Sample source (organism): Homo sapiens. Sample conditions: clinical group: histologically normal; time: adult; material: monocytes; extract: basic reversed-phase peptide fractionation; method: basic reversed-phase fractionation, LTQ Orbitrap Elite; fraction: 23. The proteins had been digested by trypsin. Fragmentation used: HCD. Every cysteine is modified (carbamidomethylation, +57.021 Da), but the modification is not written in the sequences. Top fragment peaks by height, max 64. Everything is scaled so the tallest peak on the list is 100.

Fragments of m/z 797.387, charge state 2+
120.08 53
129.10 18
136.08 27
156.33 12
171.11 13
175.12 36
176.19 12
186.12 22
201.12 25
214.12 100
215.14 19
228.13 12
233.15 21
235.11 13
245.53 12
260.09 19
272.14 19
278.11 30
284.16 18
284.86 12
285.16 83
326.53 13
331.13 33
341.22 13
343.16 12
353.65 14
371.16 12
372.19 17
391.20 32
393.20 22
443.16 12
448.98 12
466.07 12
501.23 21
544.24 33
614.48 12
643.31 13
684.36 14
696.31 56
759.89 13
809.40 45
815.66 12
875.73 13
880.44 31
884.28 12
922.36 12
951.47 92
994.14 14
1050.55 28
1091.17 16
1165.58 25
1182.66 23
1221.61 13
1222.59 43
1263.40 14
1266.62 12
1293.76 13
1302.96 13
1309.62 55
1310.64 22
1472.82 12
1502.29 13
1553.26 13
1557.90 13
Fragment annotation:
m/z 175.12: y1 +R
m/z 696.31: y5
m/z 809.40: y6 +I
m/z 880.44: y7 +A
m/z 951.47: y8 +A
m/z 1050.55: y9 +V
m/z 1165.58: y10 +D
m/z 1222.59: y11 +G
m/z 1309.62: y12 +S
m/z 214.12: b2 +[Carbamyl]-GL
m/z 285.16: b3 +A
m/z 372.19: b4 +S
m/z 544.24: b6 +GD
m/z 643.31: b7 +V
m/z 272.14: y2-17
m/z 186.12: a2
m/z 171.11: int(VA)
m/z 260.09: int(SGD)
m/z 331.13: int(ASGD)
m/z 343.16: int(GDVA)
m/z 120.08: immonium F
Hits:
* [Carbamyl]-GLASGDVAAIFMENR, probability 99%
Source protein: Long-chain fatty acid transport protein 4 (SLC27A4, Q6P1M0); Location: 122-136; Species: Homo sapiens; Precursor neutral mass: 1592.759 Da